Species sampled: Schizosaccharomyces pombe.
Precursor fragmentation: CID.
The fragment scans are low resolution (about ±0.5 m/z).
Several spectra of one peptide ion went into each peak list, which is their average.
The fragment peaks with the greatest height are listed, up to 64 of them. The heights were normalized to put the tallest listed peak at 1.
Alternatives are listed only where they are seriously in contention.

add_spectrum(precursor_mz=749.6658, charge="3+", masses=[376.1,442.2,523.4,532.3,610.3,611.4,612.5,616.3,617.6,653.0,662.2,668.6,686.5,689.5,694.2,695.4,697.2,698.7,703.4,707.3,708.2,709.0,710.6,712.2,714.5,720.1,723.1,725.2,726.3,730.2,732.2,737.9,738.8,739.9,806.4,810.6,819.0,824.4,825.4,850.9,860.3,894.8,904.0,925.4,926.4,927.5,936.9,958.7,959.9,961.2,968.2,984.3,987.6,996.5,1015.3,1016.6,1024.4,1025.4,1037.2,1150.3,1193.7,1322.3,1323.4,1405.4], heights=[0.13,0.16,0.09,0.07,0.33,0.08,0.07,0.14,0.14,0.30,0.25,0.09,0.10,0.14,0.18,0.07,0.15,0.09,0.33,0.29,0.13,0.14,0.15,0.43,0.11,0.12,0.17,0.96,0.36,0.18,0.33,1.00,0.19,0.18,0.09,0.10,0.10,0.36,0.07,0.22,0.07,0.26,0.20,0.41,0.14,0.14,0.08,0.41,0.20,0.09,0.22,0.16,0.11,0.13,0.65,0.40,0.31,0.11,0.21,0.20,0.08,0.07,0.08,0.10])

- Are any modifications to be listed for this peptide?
  Yes: oxidation on M17.

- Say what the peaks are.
  376.1 y3 +NSR
610.3 y5 +SM[Oxidation]
725.2 y6 +D
824.4 y7 +V
925.4 y8 +T
996.5 y9 +A
860.3 y15 2+
968.2 y17 2+ +ES
1024.4 y18 2+ +I
442.2 b4
616.3 b6 +SS
730.2 b7 +N
712.2 b13 2+
936.9 b17 2+
1037.2 b19 2+ +NS
707.3 y6-H2O
850.9 y15-H2O 2+
653.0 b12-H2O 2+
703.4 b13-H2O 2+
810.6 b15-H2O 2+
927.5 b17-H2O 2+
611.4 y5 13C
708.2 y6-H2O 13C
726.3 y6 13C
825.4 y7 13C
926.4 y8 13C

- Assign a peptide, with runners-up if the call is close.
  AQIESSNQEYTATVDSM[Oxidation]NSR
Estimated probability: 0.99

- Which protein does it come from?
  Nucleoporin nup211 (nup211, O74424), residues 821 to 840.

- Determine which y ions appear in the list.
  y3, y5, y6, y7, y8, y9, y15, y17 and y18.

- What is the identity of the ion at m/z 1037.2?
  You are looking at b19 2+ at m/z 1037.2, which corresponds to the first 19 residues (AQIESSNQEYTATVDSMNS), charge 2+.